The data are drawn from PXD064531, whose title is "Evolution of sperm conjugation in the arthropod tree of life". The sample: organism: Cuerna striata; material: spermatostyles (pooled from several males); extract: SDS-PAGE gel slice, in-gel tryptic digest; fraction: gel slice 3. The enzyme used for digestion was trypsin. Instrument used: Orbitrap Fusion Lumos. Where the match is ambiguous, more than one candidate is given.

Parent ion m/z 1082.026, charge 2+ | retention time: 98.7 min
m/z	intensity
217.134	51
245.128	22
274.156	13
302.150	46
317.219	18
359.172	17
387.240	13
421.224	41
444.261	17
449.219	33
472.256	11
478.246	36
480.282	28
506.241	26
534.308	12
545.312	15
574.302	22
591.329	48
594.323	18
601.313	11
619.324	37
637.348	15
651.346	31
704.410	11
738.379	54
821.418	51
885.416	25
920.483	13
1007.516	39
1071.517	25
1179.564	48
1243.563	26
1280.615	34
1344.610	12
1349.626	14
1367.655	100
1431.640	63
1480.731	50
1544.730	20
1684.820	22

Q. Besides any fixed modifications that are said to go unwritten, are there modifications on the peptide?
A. Yes, it is modified: oxidation on M14.

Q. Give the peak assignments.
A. 317.219 = y3, 480.282 = y4, 594.323 = y5, 651.346 = y6, 738.379 = y7, 885.416 = y8, 1071.517 = y10, 1243.563 = y12, 1344.610 = y13, 1431.640 = y14, 1544.730 = y15, 472.256 = b5, 619.324 = b6, 920.483 = b9, 1179.564 = b12, 821.418 = y8-CH4SO, 1007.516 = y10-CH4SO, 1280.615 = y13-CH4SO, 1480.731 = y15-CH4SO, 1684.820 = y17-CH4SO, 601.313 = b6-H2O, 444.261 = a5, 591.329 = a6, 302.150 = int. GPF, 359.172 = int. GPFG, 449.219 = int. PFGF

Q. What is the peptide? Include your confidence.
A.
1. LGPFGFISTGDSVM[Oxidation]SGNYGLK (prob. 99%)

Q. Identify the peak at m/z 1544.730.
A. mz=1544.730; ion=y15; description=the last 15 residues (ISTGDSVMSGNYGLK), charge 1+

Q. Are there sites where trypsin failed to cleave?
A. None.

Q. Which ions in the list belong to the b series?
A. b5, b6, b9 and b12.